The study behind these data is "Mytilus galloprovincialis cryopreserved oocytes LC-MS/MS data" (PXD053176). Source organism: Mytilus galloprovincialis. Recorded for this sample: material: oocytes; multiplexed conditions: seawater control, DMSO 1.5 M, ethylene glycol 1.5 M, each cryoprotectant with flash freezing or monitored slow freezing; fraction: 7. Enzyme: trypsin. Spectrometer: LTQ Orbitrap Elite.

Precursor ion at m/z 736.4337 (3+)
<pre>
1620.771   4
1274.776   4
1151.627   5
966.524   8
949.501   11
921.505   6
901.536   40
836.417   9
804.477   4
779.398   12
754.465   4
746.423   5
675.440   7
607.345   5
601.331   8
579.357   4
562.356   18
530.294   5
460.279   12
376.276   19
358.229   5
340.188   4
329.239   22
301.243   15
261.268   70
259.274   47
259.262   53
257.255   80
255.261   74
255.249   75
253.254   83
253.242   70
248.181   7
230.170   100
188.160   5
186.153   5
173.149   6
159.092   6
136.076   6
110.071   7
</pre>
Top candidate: (tmt)-VMFGN(deam)GLK(tmt)PEIWK(tmt)
Match confidence: 95%
Next best: none in contention
Modifications: a TMT 6/10/11-plex tag on the N-terminus, deamidation on N5, a TMT 6/10/11-plex tag on K8 and a TMT 6/10/11-plex tag on K13
Elemental formula: C96[13C]12H170N19[15N]3O24S
Precursor mass error: +0.0 ppm
Bond coverage: 11 of 12
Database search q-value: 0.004
Protein: Very long-chain fatty acid transport protein (MGAL_10B004776, A0A8B6EA75)
Measured neutral mass: 2206.279 Da
Stretches of unproven order: G4-N5
Interpreted peaks:
<pre>
1620.771   4 n/a
1274.776   4 n/a
1151.627   5 n/a
966.524   8 n/a
949.501   11 b7
921.505   6 a7
901.536   40 y5
836.417   9 b6
804.477   4 y4
779.398   12 b5
754.465   4 n/a
746.423   5 n/a
675.440   7 y3
607.345   5 b3
601.331   8 n/a
579.357   4 a3
562.356   18 y2
530.294   5 n/a
460.279   12 b2
376.276   19 y1
358.229   5 n/a
340.188   4 n/a
329.239   22 b1
301.243   15 a1
261.268   70 n/a
259.274   47 n/a
259.262   53 n/a
257.255   80 n/a
255.261   74 n/a
255.249   75 n/a
253.254   83 n/a
253.242   70 n/a
248.181   7 n/a
230.170   100 cleaved tag
188.160   5 n/a
186.153   5 n/a
173.149   6 n/a
159.092   6 imm W
136.076   6 n/a
110.071   7 n/a
</pre>